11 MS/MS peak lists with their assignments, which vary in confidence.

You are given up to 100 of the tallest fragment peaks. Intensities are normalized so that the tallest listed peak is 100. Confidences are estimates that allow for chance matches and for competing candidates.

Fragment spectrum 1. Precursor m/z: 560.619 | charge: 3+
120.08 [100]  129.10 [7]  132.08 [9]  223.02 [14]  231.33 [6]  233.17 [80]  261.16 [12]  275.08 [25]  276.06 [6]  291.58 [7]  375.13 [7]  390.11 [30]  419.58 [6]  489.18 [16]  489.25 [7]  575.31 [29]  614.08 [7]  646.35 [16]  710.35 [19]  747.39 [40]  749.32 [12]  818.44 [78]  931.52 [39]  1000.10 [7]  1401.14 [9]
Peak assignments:
immonium F 120.08
y1-H2O 129.10
a2 233.17
b2 261.16
int. NC[+57.0215] 275.08
int. C[+57.0215]D 276.06
int. C[+57.0215]DV 375.13
int. NC[+57.0215]D 390.11
int. NC[+57.0215]DV 489.18
y5 575.31
y6 646.35
y13^2 710.35
y7 747.39
b6 749.32
y8 818.44
y9 931.52
Candidates, best first:
- LFNC[+57.0215]DVIATAGNKEK | 90%

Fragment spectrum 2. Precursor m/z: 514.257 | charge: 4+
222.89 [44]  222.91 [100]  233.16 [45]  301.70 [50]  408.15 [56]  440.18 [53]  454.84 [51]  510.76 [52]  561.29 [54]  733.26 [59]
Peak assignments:
a2 233.16
y9^2 510.76
y10^2 561.29
Candidates, best first:
- LFNC[+57.0215]DVIATAGNKEKMDK | 60%
- other | 40%

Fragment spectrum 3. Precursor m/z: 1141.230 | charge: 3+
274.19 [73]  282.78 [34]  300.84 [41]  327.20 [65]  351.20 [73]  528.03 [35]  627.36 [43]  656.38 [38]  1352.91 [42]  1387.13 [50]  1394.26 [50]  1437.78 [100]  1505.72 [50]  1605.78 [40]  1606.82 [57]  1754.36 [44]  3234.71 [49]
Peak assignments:
b3 327.20
y3 351.20
y5 627.36
y12 1505.72
Candidates, best first:
- LNVPIIGVVENM[+15.9949]SFLNC[+57.0215]PHC[+57.0215]NEQIYLFGK | 60%
- other | 40%

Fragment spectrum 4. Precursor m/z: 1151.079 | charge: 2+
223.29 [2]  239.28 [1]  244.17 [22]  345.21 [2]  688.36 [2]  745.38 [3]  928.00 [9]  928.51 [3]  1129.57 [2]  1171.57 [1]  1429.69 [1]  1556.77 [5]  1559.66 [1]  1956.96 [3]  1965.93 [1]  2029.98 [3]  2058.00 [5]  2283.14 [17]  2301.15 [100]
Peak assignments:
y2 244.17
y3 345.21
y7 688.36
y8 745.38
y20^2 928.00
b11 1171.57
b16 1556.77
b21 1956.96
b22 2058.00
parent 2301.15
Candidates, best first:
- EAMDGLREVGLGGTAVGTGANTPK | 90%

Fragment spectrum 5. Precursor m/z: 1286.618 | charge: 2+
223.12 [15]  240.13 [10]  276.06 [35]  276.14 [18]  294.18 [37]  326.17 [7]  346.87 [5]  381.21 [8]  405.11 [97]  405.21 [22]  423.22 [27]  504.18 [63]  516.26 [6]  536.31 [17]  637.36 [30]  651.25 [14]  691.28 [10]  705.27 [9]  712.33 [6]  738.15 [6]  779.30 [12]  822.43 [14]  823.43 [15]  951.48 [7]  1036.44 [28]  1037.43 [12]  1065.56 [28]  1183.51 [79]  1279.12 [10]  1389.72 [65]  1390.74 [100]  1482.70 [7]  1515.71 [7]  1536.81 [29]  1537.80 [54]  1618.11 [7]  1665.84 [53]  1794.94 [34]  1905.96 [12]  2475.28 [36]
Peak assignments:
b2 276.06
int. FQ 276.14
y2 294.18
int. PLD 326.17
b3 405.11
y3-H2O 405.21
y3 423.22
b4 504.18
y4 536.31
y5 637.36
b5 651.25
b6 779.30
y7 822.43
y8 951.48
b8 1036.44
b9 1183.51
y12 1389.72
y13 1536.81
y14 1665.84
Candidates, best first:
- C[+57.0215]DEVFQKEFPLDLEGQTIEFK | 99%

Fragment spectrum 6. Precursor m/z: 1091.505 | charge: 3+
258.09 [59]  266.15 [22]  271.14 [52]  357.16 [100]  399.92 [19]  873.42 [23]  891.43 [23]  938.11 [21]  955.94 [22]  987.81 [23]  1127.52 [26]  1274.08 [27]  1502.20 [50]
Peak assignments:
b3 271.14
int. PC[+57.0215]V 357.16
b8 873.42
y23^2 1274.08
Candidates, best first:
- QAAPC[+57.0215]VVFFDEIDSIAPTRGM[+15.9949]GGDSMVTER | 35%
- QAAPC[+57.0215]VVFFDEIDSIAPTRGMGGDSM[+15.9949]VTER | 25%
- other | 40%
The fragments leave the site open.

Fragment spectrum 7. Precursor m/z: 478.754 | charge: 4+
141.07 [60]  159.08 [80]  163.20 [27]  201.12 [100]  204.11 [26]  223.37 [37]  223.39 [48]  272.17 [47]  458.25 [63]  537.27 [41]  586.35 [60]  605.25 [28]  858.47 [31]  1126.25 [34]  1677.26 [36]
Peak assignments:
b2-H2O 141.07
b2 159.08
y2 272.17
y3 458.25
y9^2 537.27
y4 586.35
Candidates, best first:
- GTDIKGPVASEAAEKWPR | 90%

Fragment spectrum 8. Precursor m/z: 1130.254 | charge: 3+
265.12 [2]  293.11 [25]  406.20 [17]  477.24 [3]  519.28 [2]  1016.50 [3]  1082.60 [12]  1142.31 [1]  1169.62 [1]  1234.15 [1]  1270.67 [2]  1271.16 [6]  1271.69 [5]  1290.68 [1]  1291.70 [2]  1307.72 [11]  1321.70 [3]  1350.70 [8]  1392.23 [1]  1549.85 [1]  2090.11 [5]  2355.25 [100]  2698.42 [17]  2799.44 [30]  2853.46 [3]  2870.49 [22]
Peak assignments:
a2 265.12
b2 293.11
b3 406.20
b4 519.28
b10-H2O 1016.50
y9 1082.60
y21-NH3^2 1169.62
y23^2 1270.67
y11-NH3 1290.68
y11 1307.72
y13 1549.85
y18 2090.11
y21 2355.25
y25 2698.42
y26 2799.44
b27-NH3 2853.46
b27 2870.49
Candidates, best first:
- YELLATGTGQPPAPQSVEEIPQPPLQQSTRR | 90%

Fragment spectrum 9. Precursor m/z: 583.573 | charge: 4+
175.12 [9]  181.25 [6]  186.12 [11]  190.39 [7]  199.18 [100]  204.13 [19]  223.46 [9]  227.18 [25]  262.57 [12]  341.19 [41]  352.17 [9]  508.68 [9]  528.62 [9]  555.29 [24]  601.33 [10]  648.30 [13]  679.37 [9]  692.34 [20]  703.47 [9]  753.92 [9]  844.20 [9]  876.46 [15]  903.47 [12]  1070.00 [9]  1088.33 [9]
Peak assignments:
y2-H2O 186.12
a2 199.18
y2 204.13
b2 227.18
y3 341.19
y5 555.29
y6 692.34
y8 876.46
y16^2 903.47
Candidates, best first:
- IIGNKDQIRNFGVIAHVDHGK | 90%

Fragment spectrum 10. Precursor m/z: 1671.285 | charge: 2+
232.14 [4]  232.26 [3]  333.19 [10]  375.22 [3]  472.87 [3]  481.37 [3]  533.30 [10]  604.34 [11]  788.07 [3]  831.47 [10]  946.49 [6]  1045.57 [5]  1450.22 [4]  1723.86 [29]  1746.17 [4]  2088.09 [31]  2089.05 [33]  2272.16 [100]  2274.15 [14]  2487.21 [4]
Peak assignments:
y2 232.14
y3 333.19
y5 533.30
y6 604.34
y8 831.47
y9 946.49
y10 1045.57
y16 1723.86
y20 2088.09
y22 2272.16
y24 2487.21
Candidates, best first:
- SSSSSSSSSASQPSPPAVTFSDDLVDNLASITGR | 90%

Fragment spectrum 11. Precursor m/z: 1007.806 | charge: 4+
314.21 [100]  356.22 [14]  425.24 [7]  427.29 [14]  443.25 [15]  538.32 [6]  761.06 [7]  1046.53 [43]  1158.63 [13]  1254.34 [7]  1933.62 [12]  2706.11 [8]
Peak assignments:
b3 314.21
int. IIE 356.22
b4 427.29
b5-H2O 538.32
y9 1046.53
Candidates, best first:
- SIIIEPTSGNTGIALTGIASALGYKVEIVIPEKVSEETK | 60%
- other | 40%

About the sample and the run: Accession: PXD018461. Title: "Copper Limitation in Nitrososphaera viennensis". The biological source of the sample is Nitrososphaera viennensis EN76. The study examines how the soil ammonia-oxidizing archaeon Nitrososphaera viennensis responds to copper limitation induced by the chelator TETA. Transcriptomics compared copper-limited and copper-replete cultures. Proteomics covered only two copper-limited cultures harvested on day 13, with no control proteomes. Digestion: trypsin. The data come from Q Exactive Plus. Peaks come from MaxQuant's processed lists, in which most multiply charged fragments are given as 1+.